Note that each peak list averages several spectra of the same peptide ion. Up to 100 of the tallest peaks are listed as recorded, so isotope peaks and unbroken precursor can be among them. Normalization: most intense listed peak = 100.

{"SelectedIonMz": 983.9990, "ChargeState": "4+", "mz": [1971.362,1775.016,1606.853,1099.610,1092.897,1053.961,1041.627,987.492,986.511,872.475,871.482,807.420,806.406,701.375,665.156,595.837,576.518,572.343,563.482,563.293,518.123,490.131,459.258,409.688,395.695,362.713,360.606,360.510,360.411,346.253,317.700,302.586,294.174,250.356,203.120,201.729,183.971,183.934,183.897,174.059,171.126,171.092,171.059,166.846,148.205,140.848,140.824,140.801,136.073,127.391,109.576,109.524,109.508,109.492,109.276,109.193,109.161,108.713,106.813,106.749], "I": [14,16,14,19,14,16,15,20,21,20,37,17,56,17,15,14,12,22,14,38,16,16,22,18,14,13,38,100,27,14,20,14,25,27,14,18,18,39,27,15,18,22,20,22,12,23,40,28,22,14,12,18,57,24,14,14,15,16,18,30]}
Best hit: [iTRAQ8plex]-QSQSAPLTVEEQIM[Oxidation]TIYTGTN[Deamidated]GYLDGLEIGQVR (45%) / [iTRAQ8plex]-QSQSAPLTVEEQ[Deamidated]IM[Oxidation]TIYTGTNGYLDGLEIGQVR (10%) / something else (45%)
Fragment matches (top candidate): 136.073 (imm. Y), 459.258 (y4), 572.343 (y5), 701.375 (y6), 806.406 (b5), 807.420 (b5 13C), 871.482 (y8), 872.475 (y8 13C), 986.511 (y9), 1099.610 (y10)

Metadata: The biological source of the sample is Arabidopsis thaliana. Fragment ions were generated by HCD.